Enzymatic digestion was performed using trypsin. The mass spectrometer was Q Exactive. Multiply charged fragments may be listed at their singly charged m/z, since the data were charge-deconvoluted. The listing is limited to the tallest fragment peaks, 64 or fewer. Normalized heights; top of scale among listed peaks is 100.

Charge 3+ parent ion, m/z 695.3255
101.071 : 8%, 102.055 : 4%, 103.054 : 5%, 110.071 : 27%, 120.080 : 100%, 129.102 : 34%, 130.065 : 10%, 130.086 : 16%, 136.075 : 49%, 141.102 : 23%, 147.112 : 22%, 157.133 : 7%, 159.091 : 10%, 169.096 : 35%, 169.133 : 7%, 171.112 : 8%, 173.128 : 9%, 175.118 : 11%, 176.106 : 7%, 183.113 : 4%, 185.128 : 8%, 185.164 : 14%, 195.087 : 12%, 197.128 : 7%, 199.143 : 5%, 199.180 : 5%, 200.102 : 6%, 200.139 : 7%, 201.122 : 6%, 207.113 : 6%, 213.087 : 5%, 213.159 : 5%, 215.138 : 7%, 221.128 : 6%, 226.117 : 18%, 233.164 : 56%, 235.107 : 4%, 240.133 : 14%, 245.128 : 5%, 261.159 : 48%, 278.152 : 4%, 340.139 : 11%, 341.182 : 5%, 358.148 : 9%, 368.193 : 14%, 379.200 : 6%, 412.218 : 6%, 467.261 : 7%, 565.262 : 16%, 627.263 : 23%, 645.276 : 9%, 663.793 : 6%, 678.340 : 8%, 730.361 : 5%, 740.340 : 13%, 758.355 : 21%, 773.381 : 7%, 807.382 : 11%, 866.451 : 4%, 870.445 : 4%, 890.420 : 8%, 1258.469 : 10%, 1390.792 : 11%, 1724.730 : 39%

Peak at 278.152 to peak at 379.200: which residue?
For a gap of 101.048, the match is threonine (T), with residue mass 101.048.

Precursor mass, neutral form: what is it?
Computed: 2082.955 Da. Method: (m/z − 1.00728) × 3.

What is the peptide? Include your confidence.
* HGYWTLPAGFM(ox)ELGETMK, high, 99%

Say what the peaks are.
imm(E) (102.055); imm(H) (110.071); imm(F) (120.080); y1-H2O (129.102); y1-NH3 (130.086); imm(Y) (136.075); int PA-CO (141.102); y1 (147.112); imm(W) (159.091); int PA (169.096); int LG (171.112); b2 (195.087); int TL-H2O (197.128); int TL (215.138); int PAG (226.117); y2 (278.152); b3-H2O (340.139); b3 (358.148); y3 (379.200); y5 (565.262); b5-H2O (627.263); b5 (645.276); y12 2+ (663.793); y6 (678.340); a6 (730.361); b6-H2O (740.340); b6 (758.355); y7 (807.382); y8-CH4SO (890.420)